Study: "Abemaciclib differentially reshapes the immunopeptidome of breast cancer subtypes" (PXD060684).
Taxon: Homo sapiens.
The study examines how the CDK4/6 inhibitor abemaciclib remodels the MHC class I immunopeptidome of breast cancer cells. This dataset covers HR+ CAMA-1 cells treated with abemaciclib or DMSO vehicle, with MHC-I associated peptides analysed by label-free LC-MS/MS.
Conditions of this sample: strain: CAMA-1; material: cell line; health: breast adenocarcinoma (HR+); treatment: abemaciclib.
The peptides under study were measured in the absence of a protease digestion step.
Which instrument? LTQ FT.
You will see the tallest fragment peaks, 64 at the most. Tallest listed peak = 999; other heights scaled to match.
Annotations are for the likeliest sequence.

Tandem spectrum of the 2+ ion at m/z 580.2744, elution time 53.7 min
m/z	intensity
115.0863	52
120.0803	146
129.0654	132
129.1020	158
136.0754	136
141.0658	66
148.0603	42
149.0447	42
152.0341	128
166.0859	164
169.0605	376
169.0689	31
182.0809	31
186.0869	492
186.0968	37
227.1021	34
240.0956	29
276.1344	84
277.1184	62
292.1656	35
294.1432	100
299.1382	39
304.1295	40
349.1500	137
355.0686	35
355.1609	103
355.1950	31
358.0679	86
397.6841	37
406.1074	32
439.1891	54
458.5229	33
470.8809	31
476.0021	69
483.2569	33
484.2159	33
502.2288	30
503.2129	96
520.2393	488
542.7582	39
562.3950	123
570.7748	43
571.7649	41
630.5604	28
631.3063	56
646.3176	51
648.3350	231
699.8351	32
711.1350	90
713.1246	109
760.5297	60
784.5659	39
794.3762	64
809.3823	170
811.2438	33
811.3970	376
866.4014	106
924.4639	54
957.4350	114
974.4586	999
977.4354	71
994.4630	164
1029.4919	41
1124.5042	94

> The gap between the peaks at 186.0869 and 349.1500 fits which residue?
The interval measures 163.0631 and matches tyrosine (Y), residue mass 163.0633.

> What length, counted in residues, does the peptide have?
9 residues in total.

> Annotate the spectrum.
- Imm-F, 120.0803
- Imm-Y, 136.0754
- y1, 166.0859
- b2-17, 169.0605
- b2, 186.0869
- int PE, 227.1021
- y2-18, 276.1344
- y2-17, 277.1184
- int YK, 292.1656
- y2, 294.1432
- b3, 349.1500
- int PEQ, 355.1609
- int KPE, 355.1950
- int KPEQ, 483.2569
- y4-18, 502.2288
- y4-17, 503.2129
- y4, 520.2393
- y8-18^2+, 542.7582
- prec-17^2+, 571.7649
- y5-17, 631.3063
- y5, 648.3350
- y6-17, 794.3762
- y6, 811.3970
- b7, 866.4014
- y7-17, 957.4350
- y7, 974.4586
- b8-17, 977.4354
- b8, 994.4630

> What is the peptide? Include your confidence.
* GQYYKPEQF (0.99)

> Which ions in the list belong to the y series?
y1, y2, y4, y5, y6 and y7.

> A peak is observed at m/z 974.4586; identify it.
m/z 974.4586 = y7; the last 7 residues (YYKPEQF), charge 1+.

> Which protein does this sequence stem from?
Zinc finger MIZ domain-containing protein 1 (ZMIZ1, Q9ULJ6), residues 467 to 475.

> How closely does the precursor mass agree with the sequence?
The m/z calculates to 580.2746, so the error is -0.3 ppm.